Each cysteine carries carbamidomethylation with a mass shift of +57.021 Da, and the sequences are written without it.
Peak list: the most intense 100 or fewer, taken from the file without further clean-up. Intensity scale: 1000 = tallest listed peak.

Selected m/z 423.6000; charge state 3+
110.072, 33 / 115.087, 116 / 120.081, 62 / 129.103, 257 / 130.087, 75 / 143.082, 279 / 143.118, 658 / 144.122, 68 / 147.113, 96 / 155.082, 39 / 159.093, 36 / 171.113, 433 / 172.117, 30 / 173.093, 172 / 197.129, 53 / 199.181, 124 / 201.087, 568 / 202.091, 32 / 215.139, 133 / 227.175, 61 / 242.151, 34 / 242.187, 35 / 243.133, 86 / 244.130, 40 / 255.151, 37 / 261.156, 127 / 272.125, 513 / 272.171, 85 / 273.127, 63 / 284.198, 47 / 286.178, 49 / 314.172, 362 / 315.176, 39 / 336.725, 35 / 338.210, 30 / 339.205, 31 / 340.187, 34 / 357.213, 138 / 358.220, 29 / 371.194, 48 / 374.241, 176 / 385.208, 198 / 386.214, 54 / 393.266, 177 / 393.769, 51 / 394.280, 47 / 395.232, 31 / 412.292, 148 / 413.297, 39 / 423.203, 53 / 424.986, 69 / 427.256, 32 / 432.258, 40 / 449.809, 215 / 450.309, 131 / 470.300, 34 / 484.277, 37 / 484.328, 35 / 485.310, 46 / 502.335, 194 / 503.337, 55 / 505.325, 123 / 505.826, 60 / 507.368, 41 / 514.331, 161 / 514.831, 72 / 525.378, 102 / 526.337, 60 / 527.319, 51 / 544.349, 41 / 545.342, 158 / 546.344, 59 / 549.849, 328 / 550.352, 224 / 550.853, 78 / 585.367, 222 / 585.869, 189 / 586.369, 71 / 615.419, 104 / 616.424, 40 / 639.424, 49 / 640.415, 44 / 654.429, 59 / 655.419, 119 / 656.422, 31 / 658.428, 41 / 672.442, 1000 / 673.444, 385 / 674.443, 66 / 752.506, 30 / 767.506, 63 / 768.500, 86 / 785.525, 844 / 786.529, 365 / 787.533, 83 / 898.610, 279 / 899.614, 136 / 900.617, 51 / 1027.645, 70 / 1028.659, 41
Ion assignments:
147.113 y1
261.156 y2
374.241 y3
502.335 y4
615.419 y5
672.442 y6
336.725 y6++
785.525 y7
393.266 y7++
898.610 y8
449.809 y8++
1027.645 y9
514.331 y9++
549.849 y10++
585.367 y11++
171.113 b2
242.151 b3
371.194 b4
484.277 b5
129.103 y1-H2O
130.087 y1-NH3
244.130 y2-NH3
357.213 y3-NH3
484.328 y4-H2O
485.310 y4-NH3
655.419 y6-NH3
768.500 y7-NH3
505.325 y9-H2O++
143.118 a2
115.087 int. AA-CO
143.082 int. AA
173.093 int. AE-CO
199.181 int. IL-CO
201.087 int. AE
215.139 int. EI-CO
227.175 int. IL
242.187 int. IK
243.133 int. EI
272.125 int. AAE
284.198 int. ILG
314.172 int. AEI
385.208 int. AAEI
412.292 int. LGIK
427.256 int. AEIL
144.122 a2 13C
172.117 b2 13C
202.091 int. AE 13C
273.127 int. AAE 13C
315.176 int. AEI 13C
358.220 y3-NH3 13C
386.214 int. AAEI 13C
393.769 y7++ 13C
413.297 int. LGIK 13C
450.309 y8++ 13C
503.337 y4 13C
505.826 y9-H2O++ 13C
514.831 y9++ 13C
550.352 y10++ 13C
550.853 y10++ 13C2
585.869 y11++ 13C
586.369 y11++ 13C2
616.424 y5 13C
656.422 y6-NH3 13C
673.444 y6 13C
674.443 y6 13C2
786.529 y7 13C
787.533 y7 13C2
899.614 y8 13C
900.617 y8 13C2
Sequences that fit:
1) VAAEILGIKLNK	90%
Modified residues: none; Calculated monoisotopic mass: 1267.7864 Da; Mass error: -6.5 ppm; Matched intensity: 88%; Bond coverage: 11 of 11; Protein match: Ras-related protein Rab-28 (RAB28, P51157); Location: 173-184; Protein's organism: Homo sapiens; Measured neutral mass: 1267.778 Da; Stretches of unproven order: none

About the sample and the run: This one is from Homo sapiens. The protease here was trypsin. The technique used to fragment the peptides was HCD.